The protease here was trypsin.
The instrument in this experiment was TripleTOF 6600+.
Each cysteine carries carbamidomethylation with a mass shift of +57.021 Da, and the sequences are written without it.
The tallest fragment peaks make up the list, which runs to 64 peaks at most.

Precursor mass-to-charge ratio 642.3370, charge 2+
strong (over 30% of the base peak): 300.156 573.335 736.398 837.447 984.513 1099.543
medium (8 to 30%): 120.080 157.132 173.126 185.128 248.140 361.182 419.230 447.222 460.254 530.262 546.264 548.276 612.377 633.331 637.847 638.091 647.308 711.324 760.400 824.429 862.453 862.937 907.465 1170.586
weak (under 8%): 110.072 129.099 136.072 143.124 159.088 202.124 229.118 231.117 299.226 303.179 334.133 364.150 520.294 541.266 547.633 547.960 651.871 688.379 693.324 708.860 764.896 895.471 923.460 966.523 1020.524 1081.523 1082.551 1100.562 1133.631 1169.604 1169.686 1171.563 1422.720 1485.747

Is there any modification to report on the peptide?
No reportable modification.

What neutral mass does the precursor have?
Evaluating 2 × (m/z − 1.00728) gives 1282.659 Da.

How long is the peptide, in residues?
Length: 11 residues.

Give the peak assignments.
120.080 (imm F) | 157.132 (a2) | 185.128 (b2) | 300.156 (b3) | 361.182 (y3) | 364.150 (int(DFT)) | 419.230 (y7 2+) | 447.222 (b4) | 460.254 (y4) | 530.262 (b5-H2O) | 541.266 (y9-H2O 2+) | 548.276 (b5) | 573.335 (y5) | 633.331 (prec-H2O 2+) | 693.324 (b6-H2O) | 711.324 (b6) | 736.398 (y6) | 824.429 (b7) | 837.447 (y7) | 984.513 (y8) | 1081.523 (y9-H2O) | 1099.543 (y9) | 1170.586 (y10)

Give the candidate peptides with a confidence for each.
LADFTYLVGER
Estimated confidence: 0.99
Alternatives: none

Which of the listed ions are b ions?
b2, b3, b4, b5, b6 and b7.

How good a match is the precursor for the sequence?
Calc. m/z 642.3352, error +2.9 ppm.

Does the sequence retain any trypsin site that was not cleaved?
Zero.

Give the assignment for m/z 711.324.
m/z: 711.324 | Ion: b6 | Description: the first 6 residues (LADFTY), charge 1+